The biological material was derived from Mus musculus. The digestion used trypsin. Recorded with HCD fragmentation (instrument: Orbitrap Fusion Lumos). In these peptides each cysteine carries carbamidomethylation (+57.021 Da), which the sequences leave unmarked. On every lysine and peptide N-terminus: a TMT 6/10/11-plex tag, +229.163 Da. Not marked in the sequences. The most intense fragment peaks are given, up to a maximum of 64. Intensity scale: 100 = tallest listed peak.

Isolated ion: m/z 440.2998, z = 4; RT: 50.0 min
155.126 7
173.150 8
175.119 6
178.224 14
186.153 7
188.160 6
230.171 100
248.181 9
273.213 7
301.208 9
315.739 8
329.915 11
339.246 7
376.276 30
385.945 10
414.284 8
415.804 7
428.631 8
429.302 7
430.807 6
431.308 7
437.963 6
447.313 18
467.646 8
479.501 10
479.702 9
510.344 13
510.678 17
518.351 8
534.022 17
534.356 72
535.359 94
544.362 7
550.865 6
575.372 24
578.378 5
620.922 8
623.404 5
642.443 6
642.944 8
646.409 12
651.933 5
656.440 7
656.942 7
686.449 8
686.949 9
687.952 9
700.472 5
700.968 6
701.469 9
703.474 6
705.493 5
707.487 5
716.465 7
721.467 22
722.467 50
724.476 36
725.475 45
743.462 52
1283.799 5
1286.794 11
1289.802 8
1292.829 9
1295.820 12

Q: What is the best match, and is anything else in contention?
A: AKKPAGAAK
ID confidence: very high, 99%
Next best: none

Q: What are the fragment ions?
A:
- 230.171: tag ion
- 743.462: y(6)
- 376.276: y(1)
- 575.372: y(4)
- 447.313: y(2)
- 646.409: y(5)
- 301.208: b(1)
- 414.284: b(6)+++
- 518.351: y(3)
- 620.922: b(6)++
- 656.942: b(7)++ isotope
- 656.440: b(7)++
- 339.246: b(3)+++
- 429.302: y(2)-H2O
- 273.213: a(1)
- 550.865: y(7)++
- 437.963: b(7)+++

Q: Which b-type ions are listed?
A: b1, b3, b6 and b7.